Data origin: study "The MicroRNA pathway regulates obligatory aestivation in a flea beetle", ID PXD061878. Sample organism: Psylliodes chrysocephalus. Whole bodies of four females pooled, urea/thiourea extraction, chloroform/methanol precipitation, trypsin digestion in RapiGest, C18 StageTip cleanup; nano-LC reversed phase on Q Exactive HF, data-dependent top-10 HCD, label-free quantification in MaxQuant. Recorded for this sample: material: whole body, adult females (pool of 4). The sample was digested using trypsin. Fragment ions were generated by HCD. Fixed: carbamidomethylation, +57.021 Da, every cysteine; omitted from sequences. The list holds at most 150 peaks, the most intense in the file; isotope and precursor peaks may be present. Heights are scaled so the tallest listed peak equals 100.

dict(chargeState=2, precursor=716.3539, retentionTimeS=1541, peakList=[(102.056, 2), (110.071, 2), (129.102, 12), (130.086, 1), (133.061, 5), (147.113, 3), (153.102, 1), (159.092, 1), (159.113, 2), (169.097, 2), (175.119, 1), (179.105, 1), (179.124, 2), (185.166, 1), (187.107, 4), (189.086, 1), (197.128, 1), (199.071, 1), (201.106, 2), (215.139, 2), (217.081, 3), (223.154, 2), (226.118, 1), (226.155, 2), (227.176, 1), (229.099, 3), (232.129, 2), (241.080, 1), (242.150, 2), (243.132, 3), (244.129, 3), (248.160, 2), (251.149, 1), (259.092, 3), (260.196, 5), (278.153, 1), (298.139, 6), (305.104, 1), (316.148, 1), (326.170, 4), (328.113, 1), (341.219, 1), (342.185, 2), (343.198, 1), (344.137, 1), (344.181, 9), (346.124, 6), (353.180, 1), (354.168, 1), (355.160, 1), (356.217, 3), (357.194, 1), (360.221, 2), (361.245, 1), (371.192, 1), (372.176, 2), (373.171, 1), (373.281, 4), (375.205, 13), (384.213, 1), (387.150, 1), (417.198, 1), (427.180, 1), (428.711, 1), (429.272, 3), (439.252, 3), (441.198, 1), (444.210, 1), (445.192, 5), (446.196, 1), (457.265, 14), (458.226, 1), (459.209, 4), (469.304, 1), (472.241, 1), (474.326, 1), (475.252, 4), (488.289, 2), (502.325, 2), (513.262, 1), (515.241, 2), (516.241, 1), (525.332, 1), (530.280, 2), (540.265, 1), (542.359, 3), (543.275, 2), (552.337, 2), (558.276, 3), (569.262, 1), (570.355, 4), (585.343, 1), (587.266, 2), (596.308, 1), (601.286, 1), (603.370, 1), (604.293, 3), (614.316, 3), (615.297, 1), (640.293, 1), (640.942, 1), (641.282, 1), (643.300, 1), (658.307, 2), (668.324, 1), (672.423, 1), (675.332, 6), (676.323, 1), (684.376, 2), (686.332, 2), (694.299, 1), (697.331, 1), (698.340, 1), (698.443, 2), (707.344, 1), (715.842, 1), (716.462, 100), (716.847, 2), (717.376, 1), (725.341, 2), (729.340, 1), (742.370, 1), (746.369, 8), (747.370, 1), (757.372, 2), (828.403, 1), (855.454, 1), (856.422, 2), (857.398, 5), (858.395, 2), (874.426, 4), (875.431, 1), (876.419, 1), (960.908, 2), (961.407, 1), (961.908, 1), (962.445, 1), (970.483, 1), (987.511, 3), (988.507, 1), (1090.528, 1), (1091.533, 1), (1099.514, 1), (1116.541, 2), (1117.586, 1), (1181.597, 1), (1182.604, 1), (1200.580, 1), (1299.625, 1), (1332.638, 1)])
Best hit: VSEELQAAEDKVN 99%
Monoisotopic mass: 1430.6889 Da
Mass error: +3.0 ppm
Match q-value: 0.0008
Taxon: Psylliodes chrysocephalus
Measured neutral mass: 1430.693 Da
Specificity: one end was not made by the enzyme
Residues the ladder does not order: none
Annotation: y7+ at 746.37, y6+ at 675.33, internal-SEE at 346.12, b3-H2O+ at 298.14, b4+ at 445.19, y1+ at 133.06, y8-NH3+ at 857.40, internal-SEEL at 459.21, y8+ at 874.43, b2+ at 187.11, y4+ at 475.25, y9+ at 987.51, y5+ at 604.29, b5+ at 558.28, y3+ at 360.22, y6-NH3+ at 658.31, a5+ at 530.28, y5-NH3+ at 587.27, a2+ at 159.11, b2-H2O+ at 169.10, internal-EEL at 372.18, y10+ at 1116.54, b6+ at 686.33, b7+ at 757.37, immonium E at 102.06, y2+ at 232.13, y8-H2O+ at 856.42, y8-NH3+ isotope at 858.40, y7-NH3+ at 729.34, y7+ isotope at 747.37, internal-EDK at 373.17, a4+ at 417.20, b5-H2O+ at 540.27, internal-AEDK at 444.21, b3+ at 316.15, y9+ isotope at 988.51, internal-EDK-H2O at 355.16, internal-ELQ at 371.19, b4-H2O+ at 427.18, internal-EDKV at 472.24, precursor-H2O++ at 707.34, y3-NH3+ at 343.20, internal-ELQ-H2O at 353.18, internal-SEE-H2O at 328.11, internal-AAED at 387.15, b11+ at 1200.58, y4-NH3+ at 458.23, b4+ isotope at 446.20, internal-EEL-H2O at 354.17, b8+ at 828.40, y8-H2O++ at 428.71, y10-NH3+ at 1099.51, y9-NH3+ at 970.48, y12+ at 1332.64, b6-H2O+ at 668.32, y8+ isotope at 875.43